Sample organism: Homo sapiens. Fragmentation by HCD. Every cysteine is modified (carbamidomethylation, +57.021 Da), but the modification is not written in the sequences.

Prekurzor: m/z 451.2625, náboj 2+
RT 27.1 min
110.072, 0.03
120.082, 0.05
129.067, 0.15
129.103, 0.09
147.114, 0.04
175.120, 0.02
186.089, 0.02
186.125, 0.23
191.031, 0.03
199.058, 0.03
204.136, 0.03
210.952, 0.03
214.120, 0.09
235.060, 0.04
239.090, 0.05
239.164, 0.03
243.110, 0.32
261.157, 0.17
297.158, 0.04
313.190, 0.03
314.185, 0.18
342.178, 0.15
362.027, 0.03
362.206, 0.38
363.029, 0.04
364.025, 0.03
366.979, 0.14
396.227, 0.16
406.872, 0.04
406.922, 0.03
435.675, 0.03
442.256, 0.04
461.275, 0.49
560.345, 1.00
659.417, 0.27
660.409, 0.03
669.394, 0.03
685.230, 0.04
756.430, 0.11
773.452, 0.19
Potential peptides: {"GANVVVTGGK": "99%"}
Modifications: none
Calculated monoisotopic mass: 900.5029 Da
Explained intensity: 81%
Protein's organism: Homo sapiens
Observed mass: 900.510 Da
Residues whose order the peaks leave open: G1-A2
Interpreted peaks: 129.067: b2+ | 129.103: y1-H2O+ | 147.114: y1+ | 186.089: internal AN | 186.125: y2-H2O+ | 204.136: y2+ | 214.120: internal NV | 243.110: b3+ | 261.157: y3+ | 313.190: internal NVV | 314.185: a4+ | 342.178: b4+ | 362.206: y4+ | 442.256: precursor-H2O++ | 461.275: y5+ | 560.345: y6+ | 659.417: y7+ | 756.430: y8-NH3+ | 773.452: y8+